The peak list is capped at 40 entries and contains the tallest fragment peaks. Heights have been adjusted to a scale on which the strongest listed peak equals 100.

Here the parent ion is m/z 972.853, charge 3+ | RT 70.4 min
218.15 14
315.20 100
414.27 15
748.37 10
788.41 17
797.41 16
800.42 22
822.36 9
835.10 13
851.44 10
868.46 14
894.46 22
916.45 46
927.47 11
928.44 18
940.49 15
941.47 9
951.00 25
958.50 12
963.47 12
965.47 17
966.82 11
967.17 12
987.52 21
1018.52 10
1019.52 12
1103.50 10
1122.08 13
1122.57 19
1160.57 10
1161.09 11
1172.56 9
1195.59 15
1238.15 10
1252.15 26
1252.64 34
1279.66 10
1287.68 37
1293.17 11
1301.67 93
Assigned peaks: y2+ (218.15) | y3+ (315.20) | y4+ (414.27) | b8+ (987.52) | b18++ (1122.08) | b19++ (1195.59) | b20++ (1252.15) | b21++ (1301.67) | y14-H2O++ (851.44) | b13-NH3++ (788.41) | b21-NH3++ (1293.17) | precursor-NH3+++ (967.17)
ID: QYLRSLPEPLMTYELHRDFIVPAK 0.90
PTMs: none
Formula: C135H210N34O36S
Explained intensity: 43%
Bond coverage: 6 of 23
Source protein: Rho GTPase-activating protein 10 (Arhgap10, Q6Y5D8)
Species: Mus musculus
Residues whose order the peaks leave open: Q1-E8, P9-D18, A23-K24

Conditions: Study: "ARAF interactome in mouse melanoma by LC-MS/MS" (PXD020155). Source species: Mus musculus. The sample: strain: NRAS-mutated mouse melanoma cells; material: cultured melanoma cells; medium: HAM F-12 with 10% fetal bovine serum; extract: anti-ARAF immunoprecipitation, on-bead tryptic digest. The protease used was trypsin. The measurements used Q Exactive HF-X as the mass spectrometer and HCD for fragmentation.